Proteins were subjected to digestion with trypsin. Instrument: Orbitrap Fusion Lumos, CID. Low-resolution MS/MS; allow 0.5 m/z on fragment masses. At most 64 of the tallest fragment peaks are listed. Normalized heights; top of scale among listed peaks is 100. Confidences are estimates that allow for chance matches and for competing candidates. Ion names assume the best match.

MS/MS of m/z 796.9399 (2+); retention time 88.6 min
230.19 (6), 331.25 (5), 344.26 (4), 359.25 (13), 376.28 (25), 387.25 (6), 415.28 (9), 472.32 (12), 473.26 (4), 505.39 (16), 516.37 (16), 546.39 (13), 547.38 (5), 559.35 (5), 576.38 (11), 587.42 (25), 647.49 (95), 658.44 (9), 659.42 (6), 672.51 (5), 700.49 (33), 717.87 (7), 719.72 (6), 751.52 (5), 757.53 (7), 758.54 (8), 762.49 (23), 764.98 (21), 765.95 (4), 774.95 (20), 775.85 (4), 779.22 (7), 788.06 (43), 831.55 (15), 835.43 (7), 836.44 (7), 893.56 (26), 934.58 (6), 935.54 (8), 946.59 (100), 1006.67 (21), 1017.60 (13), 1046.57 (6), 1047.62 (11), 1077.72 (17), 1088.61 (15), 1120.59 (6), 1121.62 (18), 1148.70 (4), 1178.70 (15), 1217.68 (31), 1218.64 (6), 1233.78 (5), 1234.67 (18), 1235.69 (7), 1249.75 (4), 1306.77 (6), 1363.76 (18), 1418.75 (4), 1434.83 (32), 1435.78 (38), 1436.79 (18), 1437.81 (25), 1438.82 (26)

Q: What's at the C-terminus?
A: Lysine (K)

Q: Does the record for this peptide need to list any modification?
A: Yes. What should be reported: a TMT 6/10/11-plex tag on the N-terminus and a TMT 6/10/11-plex tag on K12.

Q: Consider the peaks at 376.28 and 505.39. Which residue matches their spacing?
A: Peak-to-peak difference 129.11; matches glutamate (E), residue mass 129.04.

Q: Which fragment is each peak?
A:
| m/z | ion |
|---|---|
| 344.26 | b2 |
| 359.25 | y1-NH3 |
| 376.28 | y1 |
| 387.25 | a3 |
| 415.28 | b3 |
| 505.39 | y2 |
| 516.37 | b4 |
| 576.38 | y3 |
| 587.42 | b5 |
| 647.49 | y4 |
| 672.51 | a6 |
| 700.49 | b6 |
| 762.49 | y5 |
| 788.06 | p-H2O²⁺ |
| 831.55 | b7 |
| 893.56 | y6 |
| 946.59 | b8 |
| 1006.67 | y7 |
| 1017.60 | b9 |
| 1077.72 | y8 |
| 1088.61 | b10 |
| 1178.70 | y9 |
| 1217.68 | b11 |
| 1218.64 | b11 isotope |
| 1249.75 | y10 |
| 1306.77 | y11 |

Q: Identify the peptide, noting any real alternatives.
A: [TMT6plex]-GGATALMDAAEK[TMT6plex]
P(correct): 0.99

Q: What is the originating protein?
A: 2-5A-dependent ribonuclease (RNASEL, Q05823), residues 167 to 178.

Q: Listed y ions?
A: y1, y2, y3, y4, y5, y6, y7, y8, y9, y10 and y11.